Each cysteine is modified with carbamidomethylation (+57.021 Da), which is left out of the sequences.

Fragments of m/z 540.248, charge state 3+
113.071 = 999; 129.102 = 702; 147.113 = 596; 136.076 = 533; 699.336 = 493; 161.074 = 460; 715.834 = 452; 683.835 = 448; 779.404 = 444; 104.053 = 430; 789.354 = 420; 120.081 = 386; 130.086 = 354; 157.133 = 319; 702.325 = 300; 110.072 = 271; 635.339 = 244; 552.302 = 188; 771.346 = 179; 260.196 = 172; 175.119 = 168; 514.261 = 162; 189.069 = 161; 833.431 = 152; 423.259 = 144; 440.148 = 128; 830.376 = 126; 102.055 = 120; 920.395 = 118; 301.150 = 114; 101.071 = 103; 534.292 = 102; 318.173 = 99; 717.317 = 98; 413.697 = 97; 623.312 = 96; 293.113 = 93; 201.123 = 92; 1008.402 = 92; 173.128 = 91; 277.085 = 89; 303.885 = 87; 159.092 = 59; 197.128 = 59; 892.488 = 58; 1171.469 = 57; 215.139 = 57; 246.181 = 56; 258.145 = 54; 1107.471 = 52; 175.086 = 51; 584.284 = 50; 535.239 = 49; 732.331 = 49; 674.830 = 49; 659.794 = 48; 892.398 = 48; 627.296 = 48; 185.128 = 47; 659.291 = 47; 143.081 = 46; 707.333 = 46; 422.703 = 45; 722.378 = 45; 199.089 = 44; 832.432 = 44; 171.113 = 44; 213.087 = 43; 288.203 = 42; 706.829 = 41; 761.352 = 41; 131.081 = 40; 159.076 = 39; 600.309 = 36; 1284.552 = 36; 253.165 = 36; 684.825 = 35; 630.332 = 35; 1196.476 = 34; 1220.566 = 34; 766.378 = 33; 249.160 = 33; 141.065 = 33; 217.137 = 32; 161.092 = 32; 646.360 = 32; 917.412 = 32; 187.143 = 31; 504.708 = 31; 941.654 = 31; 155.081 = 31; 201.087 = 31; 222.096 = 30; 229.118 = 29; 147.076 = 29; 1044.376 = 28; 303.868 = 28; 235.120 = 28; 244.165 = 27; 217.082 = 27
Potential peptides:
  GMLREDSMM(+15.99)EYLK 99%
Elemental formula: C67H111N17O23S3
Theoretical neutral mass: 1617.7201 Da
Backbone bonds with an ion: 9 of 12
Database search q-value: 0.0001
Source protein: Radixin (RDX, P35241)
Location: 181-193
Neutral mass: 1617.722 Da
Order not shown by the fragments: G1-M2, R4-D6
Identified fragments: immonium E = 102.055, immonium M = 104.053, y1-H2O = 129.102, y1-NH3 = 130.086, immonium Y = 136.076, y1 = 147.113, a2 = 161.074, b2 = 189.069, y2 = 260.196, internal-M(+15.99)E = 277.085, internal-EY = 293.113, y3 = 423.259, internal-M(+15.99)EY = 440.148, internal-LRED = 514.261, y4-H2O = 534.292, y4 = 552.302, y10-CH4SO++ = 627.296, y5-CH4SO = 635.339, y10++ = 659.291, y10++ isotope = 659.794, y11-CH4SO++ = 683.835, y5 = 699.336, b6 = 702.325, y11-H2O++ = 706.829, y11-H2O++ isotope = 707.333, y11++ = 715.834, y6-CH4SO = 766.378, b7-H2O = 771.346, b7 = 789.354, y6 = 830.376, a8 = 892.398, y7 = 917.412, b8 = 920.395, b10 = 1196.476

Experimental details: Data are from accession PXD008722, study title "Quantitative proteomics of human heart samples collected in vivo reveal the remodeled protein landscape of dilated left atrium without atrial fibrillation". The origin of the sample is Homo sapiens. Sample conditions: material: right atrium biopsy; clinical group: mitral valve regurgitation; fraction: 10. Enzyme: trypsin. Recorded with HCD fragmentation (instrument: Q Exactive).